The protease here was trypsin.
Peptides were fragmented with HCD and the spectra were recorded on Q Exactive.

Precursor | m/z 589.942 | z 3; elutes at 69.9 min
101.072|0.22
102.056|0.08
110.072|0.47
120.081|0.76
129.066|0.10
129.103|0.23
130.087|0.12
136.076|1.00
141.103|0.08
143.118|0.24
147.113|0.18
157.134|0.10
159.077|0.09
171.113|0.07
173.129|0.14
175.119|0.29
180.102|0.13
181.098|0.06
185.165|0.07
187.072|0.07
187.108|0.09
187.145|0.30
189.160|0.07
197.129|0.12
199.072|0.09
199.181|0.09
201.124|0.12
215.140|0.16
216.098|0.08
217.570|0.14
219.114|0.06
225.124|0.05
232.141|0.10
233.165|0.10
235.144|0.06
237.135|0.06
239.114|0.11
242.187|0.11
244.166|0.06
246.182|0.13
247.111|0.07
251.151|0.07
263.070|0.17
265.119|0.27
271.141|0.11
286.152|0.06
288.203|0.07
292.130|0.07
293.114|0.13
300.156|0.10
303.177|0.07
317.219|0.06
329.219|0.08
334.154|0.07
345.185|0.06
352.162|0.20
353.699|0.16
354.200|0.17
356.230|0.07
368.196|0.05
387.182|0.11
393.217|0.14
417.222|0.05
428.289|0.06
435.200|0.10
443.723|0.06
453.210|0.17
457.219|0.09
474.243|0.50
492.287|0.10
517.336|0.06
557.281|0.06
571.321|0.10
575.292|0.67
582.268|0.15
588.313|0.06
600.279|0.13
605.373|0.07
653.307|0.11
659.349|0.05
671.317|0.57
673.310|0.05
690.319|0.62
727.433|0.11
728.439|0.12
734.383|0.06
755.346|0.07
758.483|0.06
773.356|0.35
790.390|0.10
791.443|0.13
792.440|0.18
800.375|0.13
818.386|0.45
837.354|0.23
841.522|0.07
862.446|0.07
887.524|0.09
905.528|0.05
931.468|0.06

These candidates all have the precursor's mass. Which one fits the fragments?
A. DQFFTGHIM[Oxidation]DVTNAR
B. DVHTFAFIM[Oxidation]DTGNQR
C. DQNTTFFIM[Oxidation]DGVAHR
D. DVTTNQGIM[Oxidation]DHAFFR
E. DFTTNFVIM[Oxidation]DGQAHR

Candidate B. Matched b and y ions: 1 for A, 13 for B, 1 for C, 1 for D and 1 for E.

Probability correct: 99%
Peak identities: y1 (175.119), y2 (303.177), y3 (417.222), y4 (474.243), y5 (575.292), y6 (690.319), y7 (837.354), b3 (352.162), b4 (453.210), b5 (600.279), b6 (671.317), b7 (818.386), b8 (931.468), y2-NH3 (286.152), y4-NH3 (457.219), y5-H2O (557.281), y7-CH4SO (773.356), b3-H2O (334.154), b4-H2O (435.200), b5-H2O (582.268), b6-H2O (653.307), b7-H2O (800.375), a2 (187.108), a7 (790.390), int TG (159.077), int FA (219.114), int VH (237.135), int HT (239.114), int M[Oxidation]D (263.070), immonium Q (101.072), immonium H (110.072), immonium F (120.081)